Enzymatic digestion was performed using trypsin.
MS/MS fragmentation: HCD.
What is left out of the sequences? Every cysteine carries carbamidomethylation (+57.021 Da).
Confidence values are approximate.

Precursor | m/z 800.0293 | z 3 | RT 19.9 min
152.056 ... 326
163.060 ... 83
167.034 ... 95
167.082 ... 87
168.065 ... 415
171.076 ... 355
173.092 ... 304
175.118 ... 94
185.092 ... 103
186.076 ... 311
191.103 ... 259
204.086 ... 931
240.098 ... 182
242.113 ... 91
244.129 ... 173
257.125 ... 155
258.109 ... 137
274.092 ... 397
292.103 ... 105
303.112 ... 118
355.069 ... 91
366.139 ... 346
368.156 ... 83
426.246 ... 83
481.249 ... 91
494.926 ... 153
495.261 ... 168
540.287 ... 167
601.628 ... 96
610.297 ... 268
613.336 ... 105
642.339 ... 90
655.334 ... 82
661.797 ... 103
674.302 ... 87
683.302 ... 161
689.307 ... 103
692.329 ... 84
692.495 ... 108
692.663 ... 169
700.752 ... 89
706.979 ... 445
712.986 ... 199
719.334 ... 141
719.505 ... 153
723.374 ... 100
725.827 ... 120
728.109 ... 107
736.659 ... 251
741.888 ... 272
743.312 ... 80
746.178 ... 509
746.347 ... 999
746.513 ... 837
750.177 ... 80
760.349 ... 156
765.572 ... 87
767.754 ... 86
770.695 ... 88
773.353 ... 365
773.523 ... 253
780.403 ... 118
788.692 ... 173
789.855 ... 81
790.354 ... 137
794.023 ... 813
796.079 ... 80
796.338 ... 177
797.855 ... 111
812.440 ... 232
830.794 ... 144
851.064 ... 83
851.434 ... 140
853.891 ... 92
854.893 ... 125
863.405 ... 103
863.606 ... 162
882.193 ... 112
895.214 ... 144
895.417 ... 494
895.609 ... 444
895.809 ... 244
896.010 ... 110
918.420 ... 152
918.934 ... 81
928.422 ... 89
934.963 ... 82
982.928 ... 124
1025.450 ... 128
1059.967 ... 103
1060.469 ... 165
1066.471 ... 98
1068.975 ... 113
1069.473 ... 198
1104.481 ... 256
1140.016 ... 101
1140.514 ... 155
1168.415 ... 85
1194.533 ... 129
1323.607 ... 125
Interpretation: AACEQLHQQQQQQQEETAAAT [high, 99%]
Mods: only the fixed ones | Theoretical neutral mass: 2397.0615 Da | Matched intensity: 21% | Measured neutral mass: 2397.066 Da | Termini: one end was not made by the enzyme | Order not shown by the fragments: A1-C3, E4-L6, H7-Q9, T17-A18
Peak annotations: 173.092 y(2)-H2O; 191.103 y(2); 244.129 y(3)-H2O; 303.112 b(3); 661.797 b(11)^2; 674.302 y(7)-H2O; 725.827 b(12)^2; 789.855 b(13)^2; 790.354 b(13)^2 isotope; 794.023 p-H2O^3; 853.891 b(14)^2; 854.893 y(15)-NH3^2; 863.405 y(15)^2; 918.420 b(15)^2; 982.928 b(16)^2; 1059.967 b(18)-H2O^2; 1060.469 b(18)-NH3^2; 1066.471 b(9); 1068.975 b(18)^2; 1069.473 b(18)^2 isotope; 1104.481 b(19)^2; 1140.016 b(20)^2; 1140.514 b(20)^2 isotope; 1194.533 b(10)